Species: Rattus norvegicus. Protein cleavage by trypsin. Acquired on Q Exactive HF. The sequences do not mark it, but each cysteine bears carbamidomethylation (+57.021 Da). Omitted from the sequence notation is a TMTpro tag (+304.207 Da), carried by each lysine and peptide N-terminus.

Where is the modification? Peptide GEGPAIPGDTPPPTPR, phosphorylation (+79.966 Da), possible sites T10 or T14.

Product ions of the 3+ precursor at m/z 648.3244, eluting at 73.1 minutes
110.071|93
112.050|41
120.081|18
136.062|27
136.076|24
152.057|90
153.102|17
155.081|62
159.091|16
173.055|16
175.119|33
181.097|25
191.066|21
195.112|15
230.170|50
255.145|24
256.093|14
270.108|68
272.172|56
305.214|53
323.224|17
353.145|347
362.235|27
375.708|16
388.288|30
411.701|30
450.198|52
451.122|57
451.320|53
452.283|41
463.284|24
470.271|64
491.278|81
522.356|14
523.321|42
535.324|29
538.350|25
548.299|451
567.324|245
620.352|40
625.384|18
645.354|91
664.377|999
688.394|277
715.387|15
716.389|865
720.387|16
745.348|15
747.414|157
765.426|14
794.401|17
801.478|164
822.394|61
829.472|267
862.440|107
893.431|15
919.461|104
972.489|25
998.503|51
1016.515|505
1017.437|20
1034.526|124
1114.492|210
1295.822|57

Compatible with y4 at 470.271, y5 at 567.324 and y6 at 664.377: T10. Not compatible: T14. It sits on T10: GEGPAIPGDT(ph)PPPTPR.

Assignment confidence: high
Annotated peaks: {"175.119": "y1", "272.172": "y2", "470.271": "y4", "567.324": "y5", "664.377": "y6", "1017.437": "y9", "1114.492": "y10", "362.235": "b1", "491.278": "b2", "548.299": "b3", "645.354": "b4", "716.389": "b5", "829.472": "b6", "255.145": "y2-NH3", "747.414": "y7-H3PO4", "862.440": "y8-H3PO4", "919.461": "y9-H3PO4", "1016.515": "y10-H3PO4", "463.284": "a2", "688.394": "a5", "801.478": "a6", "155.081": "int GP", "173.055": "int GD", "195.112": "int PP", "270.108": "int PGD", "451.122": "int PGDT(ph)", "305.214": "whole tag"}